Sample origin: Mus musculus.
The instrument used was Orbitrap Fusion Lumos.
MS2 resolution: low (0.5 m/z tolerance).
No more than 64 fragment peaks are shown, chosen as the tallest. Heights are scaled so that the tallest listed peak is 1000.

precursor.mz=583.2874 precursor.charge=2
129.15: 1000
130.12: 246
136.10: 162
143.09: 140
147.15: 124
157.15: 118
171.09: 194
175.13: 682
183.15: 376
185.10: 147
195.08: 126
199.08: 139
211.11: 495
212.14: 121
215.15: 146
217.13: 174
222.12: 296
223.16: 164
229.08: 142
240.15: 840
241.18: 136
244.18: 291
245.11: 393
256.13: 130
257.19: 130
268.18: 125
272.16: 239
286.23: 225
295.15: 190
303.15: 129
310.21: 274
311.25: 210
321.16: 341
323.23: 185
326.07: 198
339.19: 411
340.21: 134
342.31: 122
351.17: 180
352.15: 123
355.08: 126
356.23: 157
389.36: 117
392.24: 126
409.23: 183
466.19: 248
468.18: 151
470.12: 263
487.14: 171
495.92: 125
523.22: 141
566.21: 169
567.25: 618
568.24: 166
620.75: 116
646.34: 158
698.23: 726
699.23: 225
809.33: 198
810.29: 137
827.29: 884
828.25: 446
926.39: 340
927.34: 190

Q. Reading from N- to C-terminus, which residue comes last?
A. R, that is, arginine.

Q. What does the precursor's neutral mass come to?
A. Neutral mass: 1164.560 Da; formula: (m/z − 1.00728) × 2.

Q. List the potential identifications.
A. (pyro)-QKVEMTYQR, 0.99

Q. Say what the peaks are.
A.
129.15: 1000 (unassigned)
130.12: 246 (unassigned)
136.10: 162 (imm(Y))
143.09: 140 (unassigned)
147.15: 124 (unassigned)
157.15: 118 (unassigned)
171.09: 194 (unassigned)
175.13: 682 (y1)
183.15: 376 (unassigned)
185.10: 147 (unassigned)
195.08: 126 (unassigned)
199.08: 139 (unassigned)
211.11: 495 (unassigned)
212.14: 121 (unassigned)
215.15: 146 (unassigned)
217.13: 174 (unassigned)
222.12: 296 (b2-18)
223.16: 164 (unassigned)
229.08: 142 (unassigned)
240.15: 840 (b2)
241.18: 136 (unassigned)
244.18: 291 (unassigned)
245.11: 393 (unassigned)
256.13: 130 (unassigned)
257.19: 130 (unassigned)
268.18: 125 (unassigned)
272.16: 239 (unassigned)
286.23: 225 (unassigned)
295.15: 190 (unassigned)
303.15: 129 (y2)
310.21: 274 (unassigned)
311.25: 210 (unassigned)
321.16: 341 (b3-18)
323.23: 185 (unassigned)
326.07: 198 (unassigned)
339.19: 411 (b3)
340.21: 134 (unassigned)
342.31: 122 (unassigned)
351.17: 180 (unassigned)
352.15: 123 (unassigned)
355.08: 126 (unassigned)
356.23: 157 (unassigned)
389.36: 117 (unassigned)
392.24: 126 (unassigned)
409.23: 183 (unassigned)
466.19: 248 (y3)
468.18: 151 (b4)
470.12: 263 (unassigned)
487.14: 171 (unassigned)
495.92: 125 (unassigned)
523.22: 141 (unassigned)
566.21: 169 (unassigned)
567.25: 618 (y4)
568.24: 166 (y4 13C)
620.75: 116 (unassigned)
646.34: 158 (unassigned)
698.23: 726 (y5)
699.23: 225 (y5 13C)
809.33: 198 (y6-18)
810.29: 137 (unassigned)
827.29: 884 (y6)
828.25: 446 (y6 13C)
926.39: 340 (y7)
927.34: 190 (y7 13C)

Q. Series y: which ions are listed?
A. y1, y2, y3, y4, y5, y6 and y7.

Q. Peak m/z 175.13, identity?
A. Identity of m/z 175.13: y1 - the last residue (R), charge 1+.

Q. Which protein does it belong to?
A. UMP-CMP kinase 2, mitochondrial (Cmpk2, Q3U5Q7), residues 408 to 416.